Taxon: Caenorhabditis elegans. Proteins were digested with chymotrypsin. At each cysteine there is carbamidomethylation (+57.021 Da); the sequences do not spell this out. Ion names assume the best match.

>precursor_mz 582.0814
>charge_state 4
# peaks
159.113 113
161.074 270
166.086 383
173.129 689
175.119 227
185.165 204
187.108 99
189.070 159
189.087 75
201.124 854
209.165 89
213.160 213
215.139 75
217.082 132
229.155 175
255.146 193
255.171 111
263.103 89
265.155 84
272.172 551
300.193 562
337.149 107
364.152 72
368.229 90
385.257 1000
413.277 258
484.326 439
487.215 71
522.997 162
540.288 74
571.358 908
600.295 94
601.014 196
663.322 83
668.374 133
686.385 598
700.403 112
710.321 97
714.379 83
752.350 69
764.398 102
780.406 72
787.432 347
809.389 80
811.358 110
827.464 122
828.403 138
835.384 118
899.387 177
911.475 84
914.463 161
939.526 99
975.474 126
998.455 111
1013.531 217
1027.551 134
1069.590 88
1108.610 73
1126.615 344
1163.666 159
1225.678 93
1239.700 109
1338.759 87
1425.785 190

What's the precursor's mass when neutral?
Computed: 2324.296 Da. Method: (m/z − 1.00728) × 4.

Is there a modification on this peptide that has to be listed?
No, none to report.

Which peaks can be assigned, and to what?
y3	385.257
y5	571.358
b2	201.124
a2	173.129
y6	686.385
b3	300.193
y2	272.172
y4	484.326
y7	787.432
b4	413.277
y1	175.119
internal-LV	213.160
internal-LV-28	185.165
y2-17	255.146
y6-18	668.374
internal-TD	217.082
internal-SV-28	159.113
y9-18	939.526
internal-SV	187.108
y3-17	368.229
internal-LT	215.139
internal-TD-28	189.087

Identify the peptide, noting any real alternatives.
SLVIVKKGDGEIEGLTDSVLPR
Posterior probability: 0.99
Alternatives: nothing close

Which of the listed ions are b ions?
b2, b3 and b4.

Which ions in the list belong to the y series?
y1, y2, y3, y4, y5, y6 and y7.

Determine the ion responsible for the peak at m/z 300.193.
Identity of m/z 300.193: b3 - the first 3 residues (SLV), charge 1+.

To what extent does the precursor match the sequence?
The deviation from the calculated m/z of 582.0811 is +0.6 ppm.